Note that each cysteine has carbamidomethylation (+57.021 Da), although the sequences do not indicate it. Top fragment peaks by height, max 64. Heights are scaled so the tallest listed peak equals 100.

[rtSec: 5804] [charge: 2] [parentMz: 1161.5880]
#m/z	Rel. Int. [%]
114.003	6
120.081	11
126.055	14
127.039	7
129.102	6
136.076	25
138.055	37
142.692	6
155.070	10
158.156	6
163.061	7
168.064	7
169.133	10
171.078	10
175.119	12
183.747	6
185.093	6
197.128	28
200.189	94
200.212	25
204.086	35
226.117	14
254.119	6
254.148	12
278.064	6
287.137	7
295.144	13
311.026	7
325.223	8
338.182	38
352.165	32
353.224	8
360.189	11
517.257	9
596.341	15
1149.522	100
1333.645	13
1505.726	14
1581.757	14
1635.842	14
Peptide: FFGLPVGVTAAIPTSENPADYR (very likely)
PTMs: none
Elemental formula: C107H160N26O32
Monoisotopic mass: 2321.1692 Da
Error: -3.3 ppm
Share of listed intensity explained: 38%
Bonds covered: 7 of 21
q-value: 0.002
From protein: Transferrin (Tsf1, Q86PH6)
Location: 262-283
Taxon: Apis mellifera
Stretches of unproven order: L4-V8, T9-A10, A11-I12, P13-D20
Ions assigned: y10 = 1149.522 | y2 = 338.182 | b3 = 352.165 | Imm-Y = 136.076 | y14 = 1505.726 | y12 = 1333.645 | b2 = 295.144 | y1 = 175.119 | int. PVG = 254.148 | Imm-F = 120.081

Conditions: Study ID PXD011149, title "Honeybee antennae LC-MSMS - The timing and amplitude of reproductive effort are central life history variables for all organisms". Organism: Apis mellifera. Cleavage enzyme: trypsin. Spectra from Q Exactive.